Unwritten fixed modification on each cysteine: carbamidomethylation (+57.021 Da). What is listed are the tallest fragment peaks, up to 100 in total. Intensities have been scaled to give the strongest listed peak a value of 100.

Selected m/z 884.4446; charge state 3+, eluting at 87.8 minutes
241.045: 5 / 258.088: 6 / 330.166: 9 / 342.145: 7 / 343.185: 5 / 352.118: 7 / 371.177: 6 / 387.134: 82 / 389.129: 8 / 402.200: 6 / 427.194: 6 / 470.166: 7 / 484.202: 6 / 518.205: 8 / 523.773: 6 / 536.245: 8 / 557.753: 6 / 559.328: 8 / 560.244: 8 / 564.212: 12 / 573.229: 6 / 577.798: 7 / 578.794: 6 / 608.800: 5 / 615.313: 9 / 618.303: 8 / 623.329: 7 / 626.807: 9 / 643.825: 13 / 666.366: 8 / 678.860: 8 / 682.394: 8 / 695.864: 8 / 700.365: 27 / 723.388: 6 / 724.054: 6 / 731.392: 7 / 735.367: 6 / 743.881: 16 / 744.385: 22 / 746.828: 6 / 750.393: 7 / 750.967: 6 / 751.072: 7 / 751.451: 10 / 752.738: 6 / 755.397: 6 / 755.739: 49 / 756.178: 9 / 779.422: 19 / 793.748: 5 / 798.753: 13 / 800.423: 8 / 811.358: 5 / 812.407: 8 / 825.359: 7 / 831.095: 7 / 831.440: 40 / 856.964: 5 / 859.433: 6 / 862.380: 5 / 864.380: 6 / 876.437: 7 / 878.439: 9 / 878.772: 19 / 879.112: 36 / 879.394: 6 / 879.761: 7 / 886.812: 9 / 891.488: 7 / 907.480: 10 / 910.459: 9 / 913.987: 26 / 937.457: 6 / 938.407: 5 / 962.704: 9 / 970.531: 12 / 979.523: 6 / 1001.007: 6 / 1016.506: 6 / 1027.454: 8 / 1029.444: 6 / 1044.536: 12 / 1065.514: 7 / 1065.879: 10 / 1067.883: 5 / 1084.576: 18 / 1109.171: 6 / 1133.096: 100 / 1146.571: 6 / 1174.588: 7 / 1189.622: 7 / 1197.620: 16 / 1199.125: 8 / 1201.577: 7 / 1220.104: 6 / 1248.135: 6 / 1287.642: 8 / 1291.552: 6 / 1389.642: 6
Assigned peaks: 623.329 (y5+), 779.422 (y7+), 907.480 (y8+), 1044.536 (y9+), 615.313 (y11++), 643.825 (y12++), 700.365 (y13++), 743.881 (y14++), 800.423 (y15++), 856.964 (y16++), 913.987 (y17++), 970.531 (y18++), 1084.576 (y20++), 1133.096 (y21++), 755.739 (y21+++), 1197.620 (y22++), 798.753 (y22+++), 258.088 (b2+), 387.134 (b3+), 825.359 (b7+), 735.367 (y14-NH3++), 878.439 (precursor-H2O+++), 878.772 (precursor-NH3+++), 666.366 (int(PPMLNL)), 682.394 (int(PMLNLI)), 744.385 (y14++ M+1), 879.112 (precursor-NH3+++ M+1)
Top hit: CPEPPMLNLISIGGQHQGVFGFPR (confident)
Elemental formula: C119H183N33O32S2
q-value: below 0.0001
Observed mass: 2650.312 Da
Residues whose order the peaks leave open: C1-P2, P5-M6, G14-Q15, G18-V19, F20-R24

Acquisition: The sample comes from Adineta vaga. Proteins were cut into peptides with trypsin. Instrument used: timsTOF Pro.